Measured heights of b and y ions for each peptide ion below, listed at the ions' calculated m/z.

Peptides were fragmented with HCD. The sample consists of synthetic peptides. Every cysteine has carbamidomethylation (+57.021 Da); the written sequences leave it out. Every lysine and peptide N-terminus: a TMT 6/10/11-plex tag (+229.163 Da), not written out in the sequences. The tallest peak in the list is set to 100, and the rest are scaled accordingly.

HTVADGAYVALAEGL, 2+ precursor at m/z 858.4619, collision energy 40
441.2375 (Intensität 100) = b7(2+)
881.4678 (Intensität 98) = b7
1044.5311 (Intensität 39) = b8
522.7692 (Intensität 29) = b8(2+)
753.4092 (Intensität 22) = b5
810.4307 (Intensität 21) = b6
567.3452 (Intensität 17) = b3
367.2291 (Intensität 14) = b1
468.2768 (Intensität 14) = b2
638.3823 (Intensität 9) = b4
132.1019 (Intensität 7) = y1
189.1234 (Intensität 7) = y2
1143.5996 (Intensität 7) = b9
1214.6367 (Intensität 3) = b10
389.2031 (Intensität 1) = y4
607.8220 (Intensität 1) = b10(2+)
835.4560 (Intensität 1) = y8

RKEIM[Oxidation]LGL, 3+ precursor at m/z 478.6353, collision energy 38
189.1234 (Intensität 100) = y2
132.1019 (Intensität 84) = y1
436.7896 (Intensität 81) = b3(2+)
566.8493 (Intensität 80) = b5(2+)
493.3316 (Intensität 70) = b4(2+)
651.9020 (Intensität 19) = b7(2+)
623.3913 (Intensität 14) = b6(2+)
302.2074 (Intensität 7) = y3
372.2682 (Intensität 6) = b2(2+)
386.2713 (Intensität 6) = b1
193.6393 (Intensität 3) = b1(2+)

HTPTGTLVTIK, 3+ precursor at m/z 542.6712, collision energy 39
376.2757 (Intensität 100) = y1
590.4075 (Intensität 97) = y3
489.3598 (Intensität 56) = y2
468.2768 (Intensität 51) = b2
689.4759 (Intensität 31) = y4
412.7268 (Intensität 25) = b6(2+)
367.2291 (Intensität 22) = b1
824.4464 (Intensität 18) = b6
469.2689 (Intensität 16) = b7(2+)
362.2030 (Intensität 15) = b5(2+)
333.6923 (Intensität 13) = b4(2+)
937.5305 (Intensität 9) = b7
723.3987 (Intensität 7) = b5
666.3773 (Intensität 6) = b4
234.6420 (Intensität 3) = b2(2+)
802.5599 (Intensität 3) = y5

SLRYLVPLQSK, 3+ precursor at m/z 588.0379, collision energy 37
801.5032 (Intensität 100) = y5
591.3663 (Intensität 63) = y3
463.3078 (Intensität 58) = y2
481.3052 (Intensität 45) = b6(2+)
961.6032 (Intensität 39) = b6
431.7710 (Intensität 37) = b5(2+)
529.8316 (Intensität 31) = b7(2+)
704.4504 (Intensität 29) = y4
401.2552 (Intensität 28) = y5(2+)
586.3874 (Intensität 23) = b3
376.2757 (Intensität 22) = y1
650.4030 (Intensität 22) = b9(2+)
293.6974 (Intensität 21) = b3(2+)
862.5348 (Intensität 15) = b5
375.2290 (Intensität 12) = b4(2+)
900.5716 (Intensität 8) = y6
1171.7400 (Intensität 8) = b8
693.9189 (Intensität 5) = b10(2+)
430.2863 (Intensität 4) = b2
723.4557 (Intensität 4) = y10(2+)
1299.7986 (Intensität 4) = b9
296.1868 (Intensität 3) = y3(2+)
317.2022 (Intensität 3) = b1
352.7289 (Intensität 3) = y4(2+)
450.7894 (Intensität 3) = y6(2+)
749.4507 (Intensität 3) = b4
1013.6556 (Intensität 3) = y7
1176.7190 (Intensität 3) = y8
666.9137 (Intensität 2) = y9(2+)
1386.8307 (Intensität 2) = b10
232.1575 (Intensität 1) = y2(2+)

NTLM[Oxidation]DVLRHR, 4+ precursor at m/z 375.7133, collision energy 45
344.2131 (Intensität 100) = b1
175.1190 (Intensität 89) = y1
445.2608 (Intensität 52) = b2
312.1779 (Intensität 21) = y2
340.7194 (Intensität 18) = y5(2+)
398.2328 (Intensität 7) = y6(2+)
291.1852 (Intensität 4) = y4(2+)
558.3448 (Intensität 2) = b3
156.5926 (Intensität 1) = y2(2+)
234.6431 (Intensität 1) = y3(2+)
581.3630 (Intensität 1) = y4

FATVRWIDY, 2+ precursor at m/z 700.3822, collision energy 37
609.8453 (Intensität 100) = b8(2+)
402.7501 (Intensität 42) = b5(2+)
549.3234 (Intensität 30) = b3
1023.5258 (Intensität 21) = y8
648.3918 (Intensität 19) = b4
377.2386 (Intensität 18) = b1
552.3318 (Intensität 17) = b7(2+)
448.2757 (Intensität 15) = b2
495.7898 (Intensität 14) = b6(2+)
952.4887 (Intensität 8) = y7
182.0812 (Intensität 7) = y1
297.1081 (Intensität 6) = y2
851.4410 (Intensität 5) = y6
752.3726 (Intensität 4) = y5
804.4929 (Intensität 4) = b5
990.5723 (Intensität 4) = b6
410.1922 (Intensität 1) = y3
1103.6564 (Intensität 1) = b7

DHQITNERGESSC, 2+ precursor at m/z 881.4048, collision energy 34
345.1971 (Intensität 100) = b1
1417.6124 (Intensität 54) = y12
610.3146 (Intensität 48) = b3
482.2561 (Intensität 37) = b2
1039.4109 (Intensität 32) = y9
705.3522 (Intensität 26) = b10(2+)
1152.4950 (Intensität 26) = y10
723.3987 (Intensität 23) = b4
695.2777 (Intensität 21) = y6
792.3842 (Intensität 19) = b12(2+)
1280.5536 (Intensität 17) = y11
612.3201 (Intensität 13) = b8(2+)
266.0805 (Intensität 12) = y2
179.0485 (Intensität 11) = y1
534.2696 (Intensität 9) = b7(2+)
1067.5319 (Intensität 9) = b7

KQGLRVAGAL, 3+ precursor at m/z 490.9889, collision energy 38
132.1019 (Intensität 100) = y1
634.9138 (Intensität 60) = b8(2+)
203.1390 (Intensität 40) = y2
294.2177 (Intensität 40) = b1(2+)
884.5312 (Intensität 40) = y9
358.2470 (Intensität 30) = b2(2+)
386.7577 (Intensität 30) = b3(2+)
443.2997 (Intensität 30) = b4(2+)
670.4324 (Intensität 30) = b9(2+)
756.4727 (Intensität 25) = y8
606.4031 (Intensität 15) = b7(2+)
521.3503 (Intensität 10) = b5(2+)
570.8845 (Intensität 10) = b6(2+)
586.3671 (Intensität 10) = y6
260.1605 (Intensität 5) = y3
699.4512 (Intensität 5) = y7

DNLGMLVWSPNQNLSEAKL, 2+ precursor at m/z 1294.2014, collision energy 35
972.5386 (Intensität 100) = b7
873.4702 (Intensität 98) = b6
760.3861 (Intensität 76) = b5
1342.7528 (Intensität 48) = y10
629.3456 (Intensität 38) = b4
1429.7848 (Intensität 36) = y11
1245.6499 (Intensität 32) = b9
560.3969 (Intensität 31) = y3
1158.6179 (Intensität 30) = b8
776.4716 (Intensität 29) = y5
345.1971 (Intensität 28) = b1
572.3242 (Intensität 28) = b3
459.2401 (Intensität 26) = b2
489.3598 (Intensität 25) = y2
1615.8641 (Intensität 22) = y12
689.4395 (Intensität 15) = y4
889.5556 (Intensität 13) = y6
1228.6541 (Intensität 13) = b18(2+)
1003.5985 (Intensität 12) = y7
1131.6571 (Intensität 10) = y8
1714.9325 (Intensität 6) = y13
1456.7456 (Intensität 3) = b11
671.8801 (Intensität 2) = y10(2+)
1828.0166 (Intensität 2) = y14

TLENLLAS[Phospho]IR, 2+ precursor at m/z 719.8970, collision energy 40
687.3875 (Intensität 100) = b4
175.1190 (Intensität 97) = y1
800.4716 (Intensität 91) = b5
288.2030 (Intensität 57) = y2
331.2179 (Intensität 56) = b1
573.3445 (Intensität 46) = b3
913.5556 (Intensität 46) = b6
444.3019 (Intensität 29) = b2
984.5927 (Intensität 12) = b7

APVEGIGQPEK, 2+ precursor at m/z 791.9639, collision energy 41
602.3711 (Intensität 100) = y3
301.2073 (Intensität 72) = b1
376.2757 (Intensität 47) = y1
683.3926 (Intensität 26) = b5
787.4511 (Intensität 23) = y5
626.3711 (Intensität 20) = b4
398.2601 (Intensität 12) = b2
497.3285 (Intensität 12) = b3
981.5566 (Intensität 12) = b8
853.4981 (Intensität 11) = b7
957.5566 (Intensität 11) = y7
796.4766 (Intensität 9) = b6
1282.7205 (Intensität 8) = y10
505.3183 (Intensität 6) = y2
1086.5992 (Intensität 5) = y8
730.4297 (Intensität 4) = y4
900.5352 (Intensität 4) = y6
1185.6677 (Intensität 1) = y9
1207.6520 (Intensität 1) = b10

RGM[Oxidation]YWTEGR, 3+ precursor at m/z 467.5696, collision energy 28
232.1404 (Intensität 100) = y2
585.2842 (Intensität 78) = b7(2+)
462.2307 (Intensität 74) = y4
361.1830 (Intensität 15) = y3
648.3100 (Intensität 15) = y5
175.1190 (Intensität 12) = y1
613.7949 (Intensität 12) = b8(2+)
520.7629 (Intensität 11) = b6(2+)
470.2390 (Intensität 8) = b5(2+)
295.6677 (Intensität 6) = b3(2+)
377.1994 (Intensität 6) = b4(2+)
811.3734 (Intensität 5) = y6
193.6393 (Intensität 4) = b1(2+)
231.6190 (Intensität 4) = y4(2+)
324.6586 (Intensität 4) = y5(2+)
222.1500 (Intensität 2) = b2(2+)